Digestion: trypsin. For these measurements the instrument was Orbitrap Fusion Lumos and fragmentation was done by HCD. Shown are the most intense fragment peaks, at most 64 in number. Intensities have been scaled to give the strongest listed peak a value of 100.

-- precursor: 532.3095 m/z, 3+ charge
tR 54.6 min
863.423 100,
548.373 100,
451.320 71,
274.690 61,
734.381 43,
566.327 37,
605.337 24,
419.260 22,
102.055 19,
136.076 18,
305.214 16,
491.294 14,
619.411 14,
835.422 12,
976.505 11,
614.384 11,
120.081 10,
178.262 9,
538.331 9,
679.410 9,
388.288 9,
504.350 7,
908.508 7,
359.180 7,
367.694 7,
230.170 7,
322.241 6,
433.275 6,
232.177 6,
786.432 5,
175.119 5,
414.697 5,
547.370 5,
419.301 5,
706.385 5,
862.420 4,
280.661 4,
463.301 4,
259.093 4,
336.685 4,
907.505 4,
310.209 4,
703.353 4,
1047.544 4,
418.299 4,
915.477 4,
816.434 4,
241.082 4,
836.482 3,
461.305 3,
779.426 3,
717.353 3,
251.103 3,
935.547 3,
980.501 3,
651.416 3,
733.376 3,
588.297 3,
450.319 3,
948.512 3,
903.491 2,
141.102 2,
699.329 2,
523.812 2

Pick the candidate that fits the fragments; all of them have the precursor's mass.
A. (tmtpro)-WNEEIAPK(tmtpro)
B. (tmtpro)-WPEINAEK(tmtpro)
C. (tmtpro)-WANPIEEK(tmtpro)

Option A. Count the b and y ions that match: 11 for A, 2 for B and 2 for C.

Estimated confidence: very high
Annotated peaks:
863.423 → b4
548.373 → y2
451.320 → y1
274.690 → y2^2
734.381 → b3
605.337 → b2
102.055 → immonium E
305.214 → cleaved tag
491.294 → b1
619.411 → y3
835.422 → a4
976.505 → b5
706.385 → a3
463.301 → a1
259.093 → internal EE
310.209 → y3^2
1047.544 → b6
241.082 → internal EE-H2O
717.353 → b3-NH3
948.512 → a5